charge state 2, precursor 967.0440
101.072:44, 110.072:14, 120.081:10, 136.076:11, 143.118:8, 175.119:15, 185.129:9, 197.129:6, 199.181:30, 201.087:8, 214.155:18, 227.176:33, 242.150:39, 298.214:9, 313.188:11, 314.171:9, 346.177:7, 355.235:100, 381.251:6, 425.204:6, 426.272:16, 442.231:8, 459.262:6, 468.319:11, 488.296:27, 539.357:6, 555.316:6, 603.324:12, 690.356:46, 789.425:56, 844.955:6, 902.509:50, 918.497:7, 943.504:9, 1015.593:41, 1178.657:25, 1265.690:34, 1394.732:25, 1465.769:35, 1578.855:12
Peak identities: y(1)+ (175.119), y(3)+ (488.296), y(4)+ (603.324), y(5)+ (690.356), y(6)+ (789.425), y(7)+ (902.509), y(8)+ (1015.593), y(9)+ (1178.657), y(10)+ (1265.690), y(11)+ (1394.732), y(12)+ (1465.769), y(13)+ (1578.855), b(2)+ (227.176), b(3)+ (355.235), b(4)+ (468.319), b(5)+ (539.357), b(8)+ (918.497), y(14)-H2O++ (844.955), a(2)+ (199.181), int. IA (185.129), int. AE (201.087), int. LQ-CO (214.155), int. LQ (242.150), int. QIA (313.188), int. IAE (314.171), int. LQIA (426.272), int. QIAE (442.231), imm(Q) (101.072), imm(Y) (136.076)
Likeliest peptide: ILQIAESYLIVSDK[GG]AR, 0.99
Elemental formula: C86H145N23O27
Precursor error: +2.8 ppm
Bond coverage: 13 of 15
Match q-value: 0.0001
From protein: Tubulin-specific chaperone D (TBCD, Q9BTW9)
Residues: 189-204
Precursor neutral mass: 1932.073 Da
Order not shown by the fragments: K14-A15

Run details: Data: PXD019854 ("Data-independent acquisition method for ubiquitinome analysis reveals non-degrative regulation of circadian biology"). Origin (species): Homo sapiens. Sample details: strain: U2OS; material: cells; treatment: MG132 (proteasome inhibitor); dose: 10 µM; time: 4 h; medium: DMEM with 10% fetal bovine serum; extract: diGly (K-ε-GG) antibody enrichment; fraction: pool P1. Enzyme used for proteolysis: trypsin. The instrument in this experiment was Q Exactive; ions were fragmented by HCD.